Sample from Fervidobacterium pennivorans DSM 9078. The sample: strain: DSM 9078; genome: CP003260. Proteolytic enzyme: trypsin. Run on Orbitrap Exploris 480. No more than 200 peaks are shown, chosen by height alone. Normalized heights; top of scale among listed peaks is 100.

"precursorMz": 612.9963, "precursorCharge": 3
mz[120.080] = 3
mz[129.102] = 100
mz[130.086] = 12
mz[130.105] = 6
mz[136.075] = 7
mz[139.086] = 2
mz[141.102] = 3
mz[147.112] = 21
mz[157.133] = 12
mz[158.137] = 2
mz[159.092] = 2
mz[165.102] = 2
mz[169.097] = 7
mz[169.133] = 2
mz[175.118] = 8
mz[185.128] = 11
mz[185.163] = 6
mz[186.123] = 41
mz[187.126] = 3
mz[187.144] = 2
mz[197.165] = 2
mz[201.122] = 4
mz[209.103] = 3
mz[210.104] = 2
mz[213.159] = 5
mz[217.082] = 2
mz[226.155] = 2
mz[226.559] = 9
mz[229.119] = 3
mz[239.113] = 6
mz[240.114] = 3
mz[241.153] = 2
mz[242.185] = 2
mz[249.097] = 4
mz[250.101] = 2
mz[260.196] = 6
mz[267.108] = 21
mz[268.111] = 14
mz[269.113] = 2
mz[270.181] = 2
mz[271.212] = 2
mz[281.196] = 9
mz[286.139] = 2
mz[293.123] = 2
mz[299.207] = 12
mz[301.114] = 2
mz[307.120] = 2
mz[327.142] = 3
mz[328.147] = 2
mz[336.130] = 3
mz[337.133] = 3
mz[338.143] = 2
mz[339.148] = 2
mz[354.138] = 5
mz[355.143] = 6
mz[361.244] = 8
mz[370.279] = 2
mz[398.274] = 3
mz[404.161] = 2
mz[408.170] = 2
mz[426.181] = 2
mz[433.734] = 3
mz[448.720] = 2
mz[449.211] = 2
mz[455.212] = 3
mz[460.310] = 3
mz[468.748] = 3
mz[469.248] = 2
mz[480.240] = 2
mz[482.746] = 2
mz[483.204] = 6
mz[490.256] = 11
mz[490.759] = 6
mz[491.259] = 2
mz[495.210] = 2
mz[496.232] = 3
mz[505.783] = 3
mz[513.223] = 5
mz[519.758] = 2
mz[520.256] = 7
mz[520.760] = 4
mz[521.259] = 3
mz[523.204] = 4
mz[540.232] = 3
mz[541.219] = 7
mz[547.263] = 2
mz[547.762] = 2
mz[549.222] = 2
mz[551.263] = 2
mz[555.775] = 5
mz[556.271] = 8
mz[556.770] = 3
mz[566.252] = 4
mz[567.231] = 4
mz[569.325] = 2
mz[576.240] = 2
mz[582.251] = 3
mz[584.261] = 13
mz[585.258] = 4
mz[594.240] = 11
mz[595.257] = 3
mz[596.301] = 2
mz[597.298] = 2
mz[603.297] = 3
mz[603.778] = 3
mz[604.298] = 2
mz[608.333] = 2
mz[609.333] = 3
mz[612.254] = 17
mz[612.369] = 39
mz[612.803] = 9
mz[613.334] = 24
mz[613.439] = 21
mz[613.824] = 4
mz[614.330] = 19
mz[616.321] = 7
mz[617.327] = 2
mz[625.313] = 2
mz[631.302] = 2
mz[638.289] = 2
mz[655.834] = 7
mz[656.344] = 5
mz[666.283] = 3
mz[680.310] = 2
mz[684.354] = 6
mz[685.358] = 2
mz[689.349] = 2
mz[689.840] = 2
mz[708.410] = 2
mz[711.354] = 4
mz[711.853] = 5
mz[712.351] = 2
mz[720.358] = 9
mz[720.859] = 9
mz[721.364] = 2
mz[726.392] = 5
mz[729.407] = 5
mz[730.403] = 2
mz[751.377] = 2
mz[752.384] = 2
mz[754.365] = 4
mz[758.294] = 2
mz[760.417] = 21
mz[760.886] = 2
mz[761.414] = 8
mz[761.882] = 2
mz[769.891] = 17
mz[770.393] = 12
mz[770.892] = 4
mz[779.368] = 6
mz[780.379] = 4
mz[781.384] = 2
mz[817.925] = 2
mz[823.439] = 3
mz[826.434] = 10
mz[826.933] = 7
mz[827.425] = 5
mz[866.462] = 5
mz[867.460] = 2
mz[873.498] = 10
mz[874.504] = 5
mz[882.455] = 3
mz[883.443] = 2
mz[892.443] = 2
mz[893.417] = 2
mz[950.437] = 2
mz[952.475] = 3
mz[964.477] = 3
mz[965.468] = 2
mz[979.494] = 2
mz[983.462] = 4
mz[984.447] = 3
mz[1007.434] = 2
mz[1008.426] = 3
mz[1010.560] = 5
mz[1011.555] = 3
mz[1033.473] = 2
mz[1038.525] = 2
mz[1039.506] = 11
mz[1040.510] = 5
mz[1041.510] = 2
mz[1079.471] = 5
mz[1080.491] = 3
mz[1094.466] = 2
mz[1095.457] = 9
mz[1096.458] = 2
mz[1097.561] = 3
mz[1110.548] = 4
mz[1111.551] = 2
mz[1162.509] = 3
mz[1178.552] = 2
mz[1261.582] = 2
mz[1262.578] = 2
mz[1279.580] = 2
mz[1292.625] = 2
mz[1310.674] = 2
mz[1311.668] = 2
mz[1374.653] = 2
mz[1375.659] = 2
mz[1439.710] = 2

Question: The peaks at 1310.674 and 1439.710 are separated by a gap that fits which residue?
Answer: Delta = 129.036; match: glutamate (E) (residue mass 129.043).

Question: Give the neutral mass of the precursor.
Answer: 1835.967 Da; that is (m/z − 1.00728) times 3.

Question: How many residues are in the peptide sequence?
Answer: Length: 17 residues.

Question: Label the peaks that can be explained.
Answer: y1+ +K 147.112; y2+ +I 260.196; y3+ +T 361.244; y4+ +V 460.310; y7+ +GNE 760.417; y8+ +I 873.498; y9+ +H 1010.560; y9++ 505.783; y12+ +GNE 1310.674; y12++ 655.834; y13+ +E 1439.710; y13++ 720.358; y14++ +V 769.891; y15++ +I 826.434; b2+ +GK 186.123; b3+ +I 299.207; b4+ +V 398.274; b9+ 964.477; b9++ 482.746; y1-H2O+ 129.102; y1-NH3+ 130.086; y2-H2O+ 242.185; y13-H2O++ 711.354; y14-H2O++ 760.886; y15-NH3++ 817.925; b2-NH3+ 169.097; b3-H2O+ 281.196; b3-H2O++ 141.102; a3+ 271.212; a4+ 370.279; int. VEG 286.139; int. EGN 301.114; y1-H2O+ iso1 130.105; b2+ iso1 187.126; y13-H2O++ iso1 711.853; y13-H2O++ iso2 712.351; y13++ iso1 720.859; y13++ iso2 721.364; y7+ iso1 761.414; y14++ iso1 770.393; y14++ iso2 770.892; y15++ iso1 826.933; y8+ iso1 874.504; y9+ iso1 1011.555; y12+ iso1 1311.668

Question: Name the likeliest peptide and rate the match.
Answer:
1) GKIVEGNEHIGNEVTIK: 99%

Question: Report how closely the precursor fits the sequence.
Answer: The calculated value is m/z 612.9987, and the resulting error is -3.8 ppm.

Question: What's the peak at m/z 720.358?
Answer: The ion observed at m/z 720.358 is y13++. It represents the last 13 residues (EGNEHIGNEVTIK), charge 2+.

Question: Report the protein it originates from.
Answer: Protein RecA (recA, H9UDW4), residues 230 to 246.